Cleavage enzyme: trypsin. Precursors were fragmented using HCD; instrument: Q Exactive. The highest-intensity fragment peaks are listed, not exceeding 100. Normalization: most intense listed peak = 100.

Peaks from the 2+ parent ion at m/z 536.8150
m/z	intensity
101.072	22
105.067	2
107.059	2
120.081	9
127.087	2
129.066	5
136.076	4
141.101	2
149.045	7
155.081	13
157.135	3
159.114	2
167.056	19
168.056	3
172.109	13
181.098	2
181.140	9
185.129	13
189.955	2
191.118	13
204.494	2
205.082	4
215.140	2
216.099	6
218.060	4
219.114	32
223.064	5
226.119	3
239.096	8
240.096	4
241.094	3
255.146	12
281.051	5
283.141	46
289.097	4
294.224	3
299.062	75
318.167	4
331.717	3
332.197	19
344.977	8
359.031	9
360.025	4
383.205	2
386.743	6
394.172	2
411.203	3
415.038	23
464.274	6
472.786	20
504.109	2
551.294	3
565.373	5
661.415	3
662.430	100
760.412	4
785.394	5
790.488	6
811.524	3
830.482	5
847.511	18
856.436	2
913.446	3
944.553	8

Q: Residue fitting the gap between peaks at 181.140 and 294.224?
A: That is a gap of 113.084, so it matches leucine or isoleucine (L/I) (residue mass 113.084).

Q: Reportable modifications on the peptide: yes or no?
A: Yep: a heavy SILAC label on R11.

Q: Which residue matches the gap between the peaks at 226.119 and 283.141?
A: Taking the difference yields 57.022, in agreement with glycine (G), residue mass 57.021.

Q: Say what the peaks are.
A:
  181.140 y1 +R[Label:13C(6)]
  294.224 y2 +L
  565.373 y5 +GTI
  662.430 y6 +P
  331.717 y6^2+
  790.488 y7 +Q
  847.511 y8 +G
  944.553 y9 +P
  472.786 y9^2+
  129.066 b2 +GA
  226.119 b3 +P
  283.141 b4 +G
  411.203 b5 +Q
  386.743 y7-H2O^2+
  830.482 y8-NH3
  464.274 y9-NH3^2+
  394.172 b5-NH3
  101.072 a2
  255.146 a4
  383.205 a5
  127.087 int PG-CO
  155.081 int PG
  215.140 int TI

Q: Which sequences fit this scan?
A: GAPGQPGTILR[Label:13C(6)], 99%

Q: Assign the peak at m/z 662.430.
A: Identity of m/z 662.430: y6 - the last 6 residues (PGTILR), charge 1+.

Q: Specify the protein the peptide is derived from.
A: Host cell factor 1 (HCFC1, P51610), residues 837 to 847.